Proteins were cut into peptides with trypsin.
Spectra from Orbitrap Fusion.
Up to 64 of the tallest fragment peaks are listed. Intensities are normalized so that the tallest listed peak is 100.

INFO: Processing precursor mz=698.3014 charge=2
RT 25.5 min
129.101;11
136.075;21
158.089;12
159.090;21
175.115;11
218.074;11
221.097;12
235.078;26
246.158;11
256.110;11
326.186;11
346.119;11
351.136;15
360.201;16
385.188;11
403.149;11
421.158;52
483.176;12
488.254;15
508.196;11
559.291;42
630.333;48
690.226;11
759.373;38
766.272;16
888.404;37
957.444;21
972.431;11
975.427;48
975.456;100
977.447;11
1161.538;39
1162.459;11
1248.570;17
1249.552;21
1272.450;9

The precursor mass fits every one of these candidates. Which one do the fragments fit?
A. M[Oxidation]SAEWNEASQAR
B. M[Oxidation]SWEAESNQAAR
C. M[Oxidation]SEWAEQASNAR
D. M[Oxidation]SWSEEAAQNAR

D, that is, M[Oxidation]SWSEEAAQNAR.

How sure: 0.99
Peak labels: 246.158 y(2)+, 360.201 y(3)+, 488.254 y(4)+, 559.291 y(5)+, 630.333 y(6)+, 759.373 y(7)+, 888.404 y(8)+, 975.456 y(9)+, 1161.538 y(10)+, 1248.570 y(11)+, 235.078 b(2)+, 421.158 b(3)+, 508.196 b(4)+, 766.272 b(6)+, 957.444 y(9)-H2O+, 403.149 b(3)-H2O+, 385.188 internal-AAQN, 159.090 imm W